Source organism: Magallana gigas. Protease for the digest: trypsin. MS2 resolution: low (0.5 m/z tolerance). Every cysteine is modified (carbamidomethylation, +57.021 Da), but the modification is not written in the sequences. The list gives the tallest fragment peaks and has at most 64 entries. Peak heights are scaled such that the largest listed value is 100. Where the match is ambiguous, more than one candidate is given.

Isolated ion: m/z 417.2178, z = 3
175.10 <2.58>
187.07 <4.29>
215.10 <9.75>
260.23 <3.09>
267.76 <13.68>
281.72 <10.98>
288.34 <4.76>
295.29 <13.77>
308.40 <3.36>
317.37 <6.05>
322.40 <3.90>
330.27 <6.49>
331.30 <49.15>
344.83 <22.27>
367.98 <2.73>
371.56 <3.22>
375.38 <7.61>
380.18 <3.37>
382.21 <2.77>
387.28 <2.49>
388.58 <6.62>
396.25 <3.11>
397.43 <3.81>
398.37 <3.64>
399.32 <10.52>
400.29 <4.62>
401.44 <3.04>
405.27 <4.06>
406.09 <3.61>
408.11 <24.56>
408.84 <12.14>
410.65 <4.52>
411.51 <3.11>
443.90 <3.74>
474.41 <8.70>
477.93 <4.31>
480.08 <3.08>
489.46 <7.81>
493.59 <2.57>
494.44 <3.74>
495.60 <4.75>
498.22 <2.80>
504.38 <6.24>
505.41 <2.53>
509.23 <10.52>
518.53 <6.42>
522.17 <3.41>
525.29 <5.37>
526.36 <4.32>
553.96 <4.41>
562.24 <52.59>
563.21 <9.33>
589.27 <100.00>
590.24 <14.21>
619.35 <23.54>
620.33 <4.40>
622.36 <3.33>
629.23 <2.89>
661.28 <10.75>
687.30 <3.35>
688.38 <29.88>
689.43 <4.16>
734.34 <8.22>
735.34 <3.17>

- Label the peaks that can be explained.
  y2 +LK = 260.23; y4 +VD = 474.41; y5 +D = 589.27; y5++ = 295.29; y6 +V = 688.38; y6++ = 344.83; b5 = 562.24; b5++ = 281.72; b6 +V = 661.28; b6++ = 331.30; b5 isotope = 563.21; y5 isotope = 590.24; y6 isotope = 689.43

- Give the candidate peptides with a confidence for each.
  KGNDFVDVDLK
Certainty: 99%

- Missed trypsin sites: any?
  n = 1; after K1.